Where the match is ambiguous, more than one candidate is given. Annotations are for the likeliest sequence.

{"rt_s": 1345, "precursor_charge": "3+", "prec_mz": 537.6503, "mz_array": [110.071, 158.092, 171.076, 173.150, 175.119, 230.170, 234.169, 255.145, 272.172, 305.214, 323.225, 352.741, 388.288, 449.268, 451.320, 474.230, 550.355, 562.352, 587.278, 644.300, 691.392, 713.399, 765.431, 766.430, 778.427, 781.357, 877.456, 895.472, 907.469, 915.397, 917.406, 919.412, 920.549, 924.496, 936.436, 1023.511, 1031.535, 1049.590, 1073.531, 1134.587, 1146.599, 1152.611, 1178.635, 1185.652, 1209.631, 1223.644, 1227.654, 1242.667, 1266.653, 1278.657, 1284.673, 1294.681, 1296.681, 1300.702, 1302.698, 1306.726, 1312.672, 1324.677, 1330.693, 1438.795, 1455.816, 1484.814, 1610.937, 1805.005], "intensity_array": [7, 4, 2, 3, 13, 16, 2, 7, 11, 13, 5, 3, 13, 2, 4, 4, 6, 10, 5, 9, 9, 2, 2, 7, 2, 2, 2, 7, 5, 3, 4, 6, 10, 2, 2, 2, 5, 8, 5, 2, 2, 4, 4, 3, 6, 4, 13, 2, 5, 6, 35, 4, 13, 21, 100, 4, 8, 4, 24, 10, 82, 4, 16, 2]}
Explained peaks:
y1 +R 175.12
y2 +P 272.17
y3 2+ +K[TMTpro] 352.74
y5 +SE 920.55
y6 +E 1049.59
y7 +E 1178.64
b2 +[TMTpro]-KE 562.35
b3 +E 691.39
b4 +S 778.43
b5 +E 907.47
y1-NH3 158.09
y2-NH3 255.15
p 1610.94
whole tag 305.21
Sequence: [TMTpro]-KEESEK[TMTpro]PR
Confidence in the match: 0.60
Other candidates: K[TMTpro]EESEK[TMTpro]PR (prob. 0.30)
Organism: Mus musculus

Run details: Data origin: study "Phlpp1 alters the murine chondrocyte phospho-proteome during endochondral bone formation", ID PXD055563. The material is from Mus musculus. The sample: material: chondrocytes; extract: total protein (unenriched); fraction: 08. Proteolysis: trypsin. Data acquired on Orbitrap Fusion Lumos.